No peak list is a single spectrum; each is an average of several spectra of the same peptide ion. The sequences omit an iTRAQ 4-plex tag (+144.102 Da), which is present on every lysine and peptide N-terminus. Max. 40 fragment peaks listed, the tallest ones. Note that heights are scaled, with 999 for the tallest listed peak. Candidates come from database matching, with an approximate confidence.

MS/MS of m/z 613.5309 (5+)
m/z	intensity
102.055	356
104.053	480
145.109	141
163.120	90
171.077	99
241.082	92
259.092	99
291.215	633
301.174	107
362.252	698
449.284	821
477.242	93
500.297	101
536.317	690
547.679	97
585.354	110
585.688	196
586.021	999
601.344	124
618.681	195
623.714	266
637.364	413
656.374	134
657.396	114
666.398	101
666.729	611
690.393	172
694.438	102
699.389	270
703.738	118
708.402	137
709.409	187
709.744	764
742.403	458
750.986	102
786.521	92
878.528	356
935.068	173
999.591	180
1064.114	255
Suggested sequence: KKAPKEELAS(ph)DLEEMATSSAK 99%
Chemical formula: C115[13C]15H224N30[15N]5O44PS; Theoretical neutral mass: 3062.6180 Da; Cleavages seen: 12 of 20; Organism: Mus musculus
Identified fragments:
102.055 immonium E
104.053 immonium M
145.109 whole tag
241.082 internal EE-H2O
259.092 internal EE
291.215 y1
362.252 y2
449.284 y3
536.317 y4
618.681 b11+++
637.364 y5
656.374 b12+++
690.393 y6-H2O
694.438 b7++
699.389 b13+++
708.402 y6
742.403 b14+++
750.986 b8++
878.528 b11-H3PO4++
935.068 b12-H3PO4++
999.591 b13-H3PO4++
1064.114 b14-H3PO4++

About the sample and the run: Taxon: Mus musculus. Peptide fragmentation: HCD.